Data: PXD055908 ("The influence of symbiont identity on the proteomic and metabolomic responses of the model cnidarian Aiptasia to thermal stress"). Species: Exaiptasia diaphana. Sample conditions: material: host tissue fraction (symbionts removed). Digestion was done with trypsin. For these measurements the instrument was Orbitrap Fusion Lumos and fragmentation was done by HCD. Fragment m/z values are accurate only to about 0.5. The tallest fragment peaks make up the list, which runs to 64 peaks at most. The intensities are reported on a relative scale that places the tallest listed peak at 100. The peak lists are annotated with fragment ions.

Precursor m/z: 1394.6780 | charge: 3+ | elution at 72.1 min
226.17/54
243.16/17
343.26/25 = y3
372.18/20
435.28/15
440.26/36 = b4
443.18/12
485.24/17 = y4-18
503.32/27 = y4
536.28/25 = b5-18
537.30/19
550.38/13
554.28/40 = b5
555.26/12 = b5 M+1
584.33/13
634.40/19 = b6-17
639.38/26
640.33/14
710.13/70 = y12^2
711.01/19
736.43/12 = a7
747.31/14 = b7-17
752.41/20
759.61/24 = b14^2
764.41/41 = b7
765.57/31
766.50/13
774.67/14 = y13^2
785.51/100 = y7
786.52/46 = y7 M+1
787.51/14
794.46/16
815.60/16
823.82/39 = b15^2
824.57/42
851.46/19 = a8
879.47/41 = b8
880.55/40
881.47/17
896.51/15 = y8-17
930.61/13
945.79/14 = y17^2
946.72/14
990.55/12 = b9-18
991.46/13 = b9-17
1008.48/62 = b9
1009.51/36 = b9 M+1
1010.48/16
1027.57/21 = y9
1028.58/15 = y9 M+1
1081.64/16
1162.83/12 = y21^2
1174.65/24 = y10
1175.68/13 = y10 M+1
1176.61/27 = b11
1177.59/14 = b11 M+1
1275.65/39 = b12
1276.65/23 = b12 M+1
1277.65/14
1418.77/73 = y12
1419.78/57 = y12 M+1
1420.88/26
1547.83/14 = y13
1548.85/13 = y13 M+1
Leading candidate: C(pyrocam)APKNPIDEPAVNQELVYGVDASAIEPFFNQPGKC(cam)PVK
Confidence: more likely than not, 70%
Measured neutral mass: 4181.012 Da